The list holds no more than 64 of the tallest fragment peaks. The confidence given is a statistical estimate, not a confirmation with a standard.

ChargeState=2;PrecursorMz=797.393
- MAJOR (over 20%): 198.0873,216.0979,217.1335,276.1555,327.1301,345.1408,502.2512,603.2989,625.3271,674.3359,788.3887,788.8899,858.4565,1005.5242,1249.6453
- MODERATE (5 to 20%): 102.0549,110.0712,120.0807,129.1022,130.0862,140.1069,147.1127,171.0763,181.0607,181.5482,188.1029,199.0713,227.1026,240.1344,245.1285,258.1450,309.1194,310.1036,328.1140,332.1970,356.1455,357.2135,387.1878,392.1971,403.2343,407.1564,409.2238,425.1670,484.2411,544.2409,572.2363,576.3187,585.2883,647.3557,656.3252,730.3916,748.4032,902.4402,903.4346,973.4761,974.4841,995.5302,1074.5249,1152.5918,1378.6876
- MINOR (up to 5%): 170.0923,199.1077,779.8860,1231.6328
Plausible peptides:
#1 QSEPFFK(+56.03)ATPEEK (fairly high, 90%)
Modifications: propionylation on K7 | Elemental formula: C73H108N16O24 | Share of listed intensity explained: 87% | Cleavages seen: 10 of 12 | Neutral mass: 1592.771 Da | Residues the ladder does not order: Q1-S2, P10-E11
Assignments: 147.11 (y1 +K), 276.16 (y2 +E), 502.25 (y4 +PE), 603.30 (y5 +T), 674.34 (y6 +A), 858.46 (y7 +K(+56.03)), 1005.52 (y8 +F), 1152.59 (y9 +F), 1249.65 (y10 +P), 625.33 (y10++), 1378.69 (y11 +E), 216.10 (b2 +QS), 345.14 (b3 +E), 129.10 (y1-H2O), 130.09 (y1-NH3), 258.15 (y2-H2O), 387.19 (y3-H2O), 484.24 (y4-H2O), 585.29 (y5-H2O), 656.33 (y6-H2O), 1231.63 (y10-H2O), 198.09 (b2-H2O), 199.07 (b2-NH3), 327.13 (b3-H2O), 328.11 (b3-NH3), 425.17 (b4-NH3), 572.24 (b5-NH3), 902.44 (b7-H2O), 973.48 (b8-H2O), 1074.52 (b9-H2O), 188.10 (a2), 788.39 (parent-H2O++), 199.11 (int TP), 217.13 (int PF-CO), 227.10 (int EP), 245.13 (int PF), 332.20 (int FK(+56.03)), 356.15 (int PEE), 357.21 (int K(+56.03)AT), 392.20 (int PFF), 403.23 (int FK(+56.03)A), 576.32 (int PFFK(+56.03)), 647.36 (int PFFK(+56.03)A), 748.40 (int PFFK(+56.03)AT), 102.05 (immonium E), 120.08 (immonium F), 788.89 (parent-H2O++ 13C), 974.48 (b8-H2O 13C)

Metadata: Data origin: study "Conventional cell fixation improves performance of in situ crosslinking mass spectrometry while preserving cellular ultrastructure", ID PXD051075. Species listed for the study: Escherichia coli and Homo sapiens. Recorded for this sample: strain: A549; material: cells; treatment: no fixation; dose: 1 mM labeling reagent; time: 30 min labeling; medium: Ham's F-12K with 10% FBS. Cleaved with trypsin. The spectra come from Orbitrap Eclipse, and fragmentation was by HCD.